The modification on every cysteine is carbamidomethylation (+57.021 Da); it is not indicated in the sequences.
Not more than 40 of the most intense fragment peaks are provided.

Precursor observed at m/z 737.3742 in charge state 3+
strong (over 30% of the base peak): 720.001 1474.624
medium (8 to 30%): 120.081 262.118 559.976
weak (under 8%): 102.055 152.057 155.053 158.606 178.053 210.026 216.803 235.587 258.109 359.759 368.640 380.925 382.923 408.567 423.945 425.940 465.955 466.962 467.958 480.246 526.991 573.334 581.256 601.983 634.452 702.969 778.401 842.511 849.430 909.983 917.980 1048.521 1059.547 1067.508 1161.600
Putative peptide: FNNPAYDKVLAQASTENTVK, very likely
Monoisotopic mass: 2209.1015 Da | Error: -0.3 ppm | Share of listed intensity explained: 15% | Bond coverage: 6 of 19 | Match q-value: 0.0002 | Source protein: Periplasmic murein peptide-binding protein MppA (mppA, P77348) | Protein positions: 461-480 | Species: Escherichia coli | Measured neutral mass: 2209.101 Da
Assigned peaks:
102.055  Imm-E
120.081  Imm-F
262.118  b(2)
480.246  y(9)-H2O^2+
778.401  y(7)
849.430  y(8)
917.980  y(17)^2+
1048.521  y(10)
1161.600  y(11)

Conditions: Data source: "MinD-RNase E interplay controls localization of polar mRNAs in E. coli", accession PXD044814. Source organism: Escherichia coli. Sample details: strain: chi1488 (minicell-producing); material: minicells (cell poles); extract: anti-GFP pull-down of MS2-GFP-bound RNA, on-bead tryptic digest. Digestion protease: trypsin. Source instrument: Q Exactive Plus. Note that fragments of known charge are reported as if singly charged.